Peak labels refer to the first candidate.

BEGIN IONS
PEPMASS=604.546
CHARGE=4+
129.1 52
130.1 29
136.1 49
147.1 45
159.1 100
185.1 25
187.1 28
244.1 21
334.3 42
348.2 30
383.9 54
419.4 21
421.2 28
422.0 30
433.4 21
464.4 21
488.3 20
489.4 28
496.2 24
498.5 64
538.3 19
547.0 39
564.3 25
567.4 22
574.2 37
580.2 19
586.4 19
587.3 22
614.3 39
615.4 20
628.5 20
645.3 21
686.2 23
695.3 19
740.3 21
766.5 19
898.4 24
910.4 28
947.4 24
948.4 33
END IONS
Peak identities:
  147.1 y1
  496.2 y4
  740.3 y6
  187.1 b2
  695.3 b6
  348.2 b6²⁺
  766.5 b7
  383.9 b7²⁺
  433.4 b8²⁺
  547.0 b10²⁺
  628.5 b11²⁺
  419.4 b11³⁺
  129.1 y1-H2O
  159.1 a2
  136.1 immonium Y
Top candidate: SVDKQHAVINYDASM[+15.9949]DEHLVK
P(correct): 0.99
Mods: oxidation on M15
Calculated monoisotopic mass: 2414.1536 Da
Backbone bonds with an ion: 9 of 20
From protein: Centrosomal protein of 170 kDa (Cep170, Q6A065)
Location: 38-58
Neutral mass: 2414.155 Da
Residues whose order the peaks leave open: S1-V2, D3-H6, I9-N10, D12-M15, D16-E17, H18-V20

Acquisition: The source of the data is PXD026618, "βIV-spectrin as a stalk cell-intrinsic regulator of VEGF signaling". The analysed material came from Mus musculus. The study asks how the cytoskeletal protein betaIV-spectrin regulates sprouting angiogenesis and VEGF receptor 2 signaling. Proteomes and phosphoproteomes of control and betaIV-spectrin knockdown (shRNA) mouse embryonic endothelial cells were compared by label-free LC-MS/MS. Experimental condition: material: endothelial cells. For these measurements the instrument was Orbitrap Fusion Lumos. Low-resolution MS/MS; allow 0.5 m/z on fragment masses.